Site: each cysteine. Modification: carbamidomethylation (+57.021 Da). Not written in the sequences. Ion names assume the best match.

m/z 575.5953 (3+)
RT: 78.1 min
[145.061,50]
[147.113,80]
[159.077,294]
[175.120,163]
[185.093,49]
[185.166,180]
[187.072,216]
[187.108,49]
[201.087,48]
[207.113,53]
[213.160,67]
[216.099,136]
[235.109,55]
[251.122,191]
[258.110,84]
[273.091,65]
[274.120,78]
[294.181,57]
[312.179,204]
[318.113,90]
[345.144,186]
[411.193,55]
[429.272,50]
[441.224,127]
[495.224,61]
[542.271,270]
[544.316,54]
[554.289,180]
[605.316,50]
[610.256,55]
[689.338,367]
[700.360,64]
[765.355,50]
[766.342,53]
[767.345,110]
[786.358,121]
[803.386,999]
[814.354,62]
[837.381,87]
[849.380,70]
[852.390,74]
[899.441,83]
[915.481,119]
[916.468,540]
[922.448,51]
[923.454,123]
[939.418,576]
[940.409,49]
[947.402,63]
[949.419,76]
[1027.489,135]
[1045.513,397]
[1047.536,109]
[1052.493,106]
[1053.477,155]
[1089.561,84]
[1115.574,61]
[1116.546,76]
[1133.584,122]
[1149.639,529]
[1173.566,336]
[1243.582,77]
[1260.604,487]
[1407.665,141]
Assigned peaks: 175.120 -> y1, 312.179 -> y2, 441.224 -> y3, 542.271 -> y4, 689.338 -> y5, 803.386 -> y6, 916.468 -> y7, 1045.513 -> y8, 1116.546 -> y9, 1173.566 -> y10, 1260.604 -> y11, 1407.665 -> y12, 187.072 -> b2, 318.113 -> b3, 786.358 -> y6-NH3, 899.441 -> y7-NH3, 1243.582 -> y11-NH3, 159.077 -> a2, 145.061 -> internal SG, 201.087 -> internal AE, 207.113 -> internal FS-CO, 216.099 -> internal SGA, 235.109 -> internal FS, 258.110 -> internal GAE, 345.144 -> internal SGAE
Putative peptide: DAMFSGAEINFTEHR [very high]
Calculated mass: 1723.7624 Da | Matched intensity: 57% | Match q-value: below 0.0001 | From protein: Glucose-6-phosphate isomerase (g.34572, A0A1B6GA07) | Location: 86-100 | Measured neutral mass: 1723.764 Da | Residues the ladder does not order: D1-A2

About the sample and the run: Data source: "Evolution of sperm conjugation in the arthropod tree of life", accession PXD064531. Recorded for this sample: organism: Cuerna striata; material: spermatostyles (pooled from several males); extract: SDS-PAGE gel slice, in-gel tryptic digest; fraction: gel slice 2. Digestion was done with trypsin. Source instrument: Orbitrap Fusion Lumos.